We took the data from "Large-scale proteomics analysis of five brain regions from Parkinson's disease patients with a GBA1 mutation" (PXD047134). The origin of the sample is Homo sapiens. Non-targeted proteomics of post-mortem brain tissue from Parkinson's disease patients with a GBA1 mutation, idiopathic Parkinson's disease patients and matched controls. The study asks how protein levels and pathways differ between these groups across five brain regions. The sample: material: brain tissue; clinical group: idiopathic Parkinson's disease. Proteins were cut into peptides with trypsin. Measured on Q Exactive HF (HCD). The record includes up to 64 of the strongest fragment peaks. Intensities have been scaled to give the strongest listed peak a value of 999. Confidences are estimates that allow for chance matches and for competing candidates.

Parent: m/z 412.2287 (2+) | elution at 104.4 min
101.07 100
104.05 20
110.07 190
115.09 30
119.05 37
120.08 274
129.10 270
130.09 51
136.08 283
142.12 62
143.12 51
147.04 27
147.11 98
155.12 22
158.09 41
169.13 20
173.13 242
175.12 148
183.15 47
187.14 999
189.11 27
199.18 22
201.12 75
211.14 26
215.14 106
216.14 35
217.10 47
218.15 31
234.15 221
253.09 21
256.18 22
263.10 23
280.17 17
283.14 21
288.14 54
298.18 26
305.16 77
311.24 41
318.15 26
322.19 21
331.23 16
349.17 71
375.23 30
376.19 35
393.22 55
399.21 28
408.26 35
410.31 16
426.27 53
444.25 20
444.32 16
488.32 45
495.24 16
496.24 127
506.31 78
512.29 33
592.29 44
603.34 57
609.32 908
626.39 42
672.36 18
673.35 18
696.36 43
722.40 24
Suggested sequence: TICLAFR
Reliability: high, 99%
Modifications: none | Molecular formula: C37H62N10O9S | Calculated monoisotopic mass: 822.4422 Da | Precursor error: +0.8 ppm | Bond coverage: 6 of 6 | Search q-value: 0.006 | From protein: Plasma membrane calcium-transporting ATPase 1 (ATP2B1, P20020) | Order not shown by the fragments: none
Fragment ions: 120.08 F immonium | 158.09 y1-NH3 | 175.12 y1 | 187.14 a2 | 189.11 IC-CO internal | 215.14 b2 | 217.10 IC internal | 288.14 CLA internal | 305.16 y5(2+) | 318.15 b3 | 322.19 y2 | 376.19 y3-NH3 | 393.22 y3 | 506.31 y4 | 592.29 y5-NH3 | 609.32 y5 | 722.40 y6